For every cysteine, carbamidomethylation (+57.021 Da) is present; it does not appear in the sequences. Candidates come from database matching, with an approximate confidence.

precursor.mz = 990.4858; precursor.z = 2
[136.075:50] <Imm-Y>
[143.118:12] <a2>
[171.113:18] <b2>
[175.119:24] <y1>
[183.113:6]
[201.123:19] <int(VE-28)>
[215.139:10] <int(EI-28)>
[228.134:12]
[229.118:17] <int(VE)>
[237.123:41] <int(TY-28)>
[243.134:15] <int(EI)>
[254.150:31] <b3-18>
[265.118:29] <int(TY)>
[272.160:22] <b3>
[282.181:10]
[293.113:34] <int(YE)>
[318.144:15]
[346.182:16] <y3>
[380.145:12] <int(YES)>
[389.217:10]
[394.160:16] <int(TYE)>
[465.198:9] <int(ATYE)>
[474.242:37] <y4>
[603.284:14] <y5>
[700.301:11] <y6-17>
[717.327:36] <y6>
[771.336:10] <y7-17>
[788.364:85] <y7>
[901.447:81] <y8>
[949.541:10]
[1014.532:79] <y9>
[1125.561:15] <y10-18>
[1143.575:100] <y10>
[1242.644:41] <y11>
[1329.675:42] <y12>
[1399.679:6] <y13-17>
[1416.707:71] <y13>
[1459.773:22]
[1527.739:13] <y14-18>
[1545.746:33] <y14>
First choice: VATYESSVEIIANEQGNR
How sure: 99%
Elemental formula: C83H134N24O32
Error: -1.3 ppm
Explained intensity: 93%
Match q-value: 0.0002
Neutral mass: 1978.957 Da
Termini: one end was not made by the enzyme
Order not shown by the fragments: V1-A2, G16-N17

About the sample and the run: In terms of species, the sample is from Saccharomyces cerevisiae. Conditions of this sample: medium: YPD. Protease for the digest: trypsin. Instrument = Q Exactive HF.